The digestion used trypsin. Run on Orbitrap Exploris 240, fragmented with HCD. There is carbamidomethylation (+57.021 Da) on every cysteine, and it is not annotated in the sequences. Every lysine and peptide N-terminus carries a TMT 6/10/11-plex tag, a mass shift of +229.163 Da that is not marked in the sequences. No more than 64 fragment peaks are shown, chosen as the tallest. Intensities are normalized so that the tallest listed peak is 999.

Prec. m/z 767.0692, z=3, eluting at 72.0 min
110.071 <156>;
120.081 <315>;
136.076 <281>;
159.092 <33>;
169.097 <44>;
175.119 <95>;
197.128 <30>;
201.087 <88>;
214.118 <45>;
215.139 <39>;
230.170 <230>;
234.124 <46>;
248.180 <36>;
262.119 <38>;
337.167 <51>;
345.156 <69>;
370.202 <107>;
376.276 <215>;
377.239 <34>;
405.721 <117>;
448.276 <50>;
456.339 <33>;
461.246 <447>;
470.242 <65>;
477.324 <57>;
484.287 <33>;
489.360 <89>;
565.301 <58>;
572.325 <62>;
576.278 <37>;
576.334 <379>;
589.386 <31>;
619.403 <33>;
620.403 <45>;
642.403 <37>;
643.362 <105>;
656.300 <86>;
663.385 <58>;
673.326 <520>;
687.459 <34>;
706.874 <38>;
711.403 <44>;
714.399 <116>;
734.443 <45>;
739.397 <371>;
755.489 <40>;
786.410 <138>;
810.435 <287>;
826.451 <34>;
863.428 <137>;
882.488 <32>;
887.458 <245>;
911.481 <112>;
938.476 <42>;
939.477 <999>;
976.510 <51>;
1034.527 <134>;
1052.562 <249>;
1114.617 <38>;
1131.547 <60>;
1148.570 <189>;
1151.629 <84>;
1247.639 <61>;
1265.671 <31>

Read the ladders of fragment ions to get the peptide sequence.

The precursor sits at m/z 767.0692 with charge 3+, so the neutral mass is 2298.186 Da.

y ions: C-terminus first, starting mass water plus a proton (19.018):
y1 175.119: +156.101 = R
y? 461.246: +286.127 = an open gap
y? 576.278: +115.032 = D
y? 673.326: +97.048 = P
y? 786.410: +113.084 = L/I
y? 887.458: +101.048 = T
y? 1034.527: +147.069 = F
y? 1148.570: +114.043 = N
y? 1247.639: +99.069 = V
End of the y ladder to MH+: 1051.55 = an open gap

b-ion ladder, read starting at the N-terminus, from a single proton (1.007):
b1 377.239: +376.232 = F with the terminal +229.16
b2 448.276: +71.037 = A
b3 576.334: +128.058 = Q
b4 739.397: +163.063 = Y
b5 810.435: +71.038 = A
b6 939.477: +129.042 = E
b7 1052.562: +113.085 = L/I
b8 1151.629: +99.067 = V
b9 1265.671: +114.042 = N

Putting the steps together: FAQYAELVNFTLPD<gap 286.127>R. This is not a full sequence. Leu and Ile weigh the same, so both are written L.

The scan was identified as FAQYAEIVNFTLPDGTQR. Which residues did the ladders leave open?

The gap of 286.127 is GTQ, calculated 286.128.
Calculated mass 2298.185 Da; observed 2298.186 Da.

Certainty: confident
Peak annotations: y(1) 175.119 | y(4) 461.246 | y(5) 576.278 | y(6) 673.326 | y(6)²⁺ 337.167 | y(7) 786.410 | y(8) 887.458 | y(9) 1034.527 | y(10) 1148.570 | y(11) 1247.639 | b(1) 377.239 | b(2) 448.276 | b(3) 576.334 | b(4) 739.397 | b(5) 810.435 | b(6) 939.477 | b(7) 1052.562 | b(8) 1151.629 | b(9) 1265.671 | y(6)-NH3 656.300 | y(10)-NH3 1131.547 | a(4) 711.403 | a(6) 911.481 | int(TL-H2O) 197.128 | int(AE) 201.087 | int(VN) 214.118 | int(TL) 215.139 | int(NF-CO) 234.124 | int(NF) 262.119 | imm(F) 120.081 | imm(Y) 136.076 | cleaved tag 230.170